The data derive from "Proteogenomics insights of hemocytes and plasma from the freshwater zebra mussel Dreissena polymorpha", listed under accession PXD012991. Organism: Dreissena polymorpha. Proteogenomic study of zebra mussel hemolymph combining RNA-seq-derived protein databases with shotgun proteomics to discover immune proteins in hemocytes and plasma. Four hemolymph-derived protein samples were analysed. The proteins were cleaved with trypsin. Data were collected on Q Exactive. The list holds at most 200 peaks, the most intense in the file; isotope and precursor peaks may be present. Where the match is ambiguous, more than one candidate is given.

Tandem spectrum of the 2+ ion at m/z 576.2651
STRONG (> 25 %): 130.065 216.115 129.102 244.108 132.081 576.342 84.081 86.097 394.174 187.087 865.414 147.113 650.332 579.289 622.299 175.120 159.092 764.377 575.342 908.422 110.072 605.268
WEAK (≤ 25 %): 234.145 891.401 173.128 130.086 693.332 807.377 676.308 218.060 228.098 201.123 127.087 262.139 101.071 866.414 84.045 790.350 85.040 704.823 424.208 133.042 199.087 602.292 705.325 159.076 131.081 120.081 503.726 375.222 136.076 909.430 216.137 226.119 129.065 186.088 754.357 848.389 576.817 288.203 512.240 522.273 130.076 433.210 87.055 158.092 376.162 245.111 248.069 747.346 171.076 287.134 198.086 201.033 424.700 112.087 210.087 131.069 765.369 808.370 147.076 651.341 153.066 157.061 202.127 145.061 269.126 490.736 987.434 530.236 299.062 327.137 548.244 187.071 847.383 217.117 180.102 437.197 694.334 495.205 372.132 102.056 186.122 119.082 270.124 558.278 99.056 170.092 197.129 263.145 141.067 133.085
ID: GWTNAGK[+43.0058]C[+57.0215]SK
How sure: 0.85
Modified residues: carbamylation on K7 and carbamidomethylation on C8; Molecular formula: C47H74N16O16S; Calculated mass: 1150.5189 Da; Error: -2.9 ppm; Intensity explained: 40%; Bond coverage: 7 of 9; From protein: Uncharacterized protein (DPMN_181099, A0A9D4DCV8); Location: 84-93; Organism: Dreissena polymorpha; Neutral mass: 1150.516 Da
Labelled peaks:
84.081 → imm K-NH3
87.055 → imm N
129.102 → y1-H2O
130.086 → y1-NH3
133.042 → imm C(cam)
147.113 → y1
159.092 → imm W
216.115 → a2
216.137 → y2-H2O
217.117 → a2 isotope
234.145 → y2
244.108 → b2
245.111 → b2 isotope
269.126 → int. TNA-H2O
287.134 → int. TNA
376.162 → y3-H2O
394.174 → y3
530.236 → b5
548.244 → y4-NH3
605.268 → y5-NH3
622.299 → y5
676.308 → y6-NH3
693.332 → y6
694.334 → y6 isotope
790.350 → y7-NH3
807.377 → y7
891.401 → y8-NH3
908.422 → y8
909.430 → y8 isotope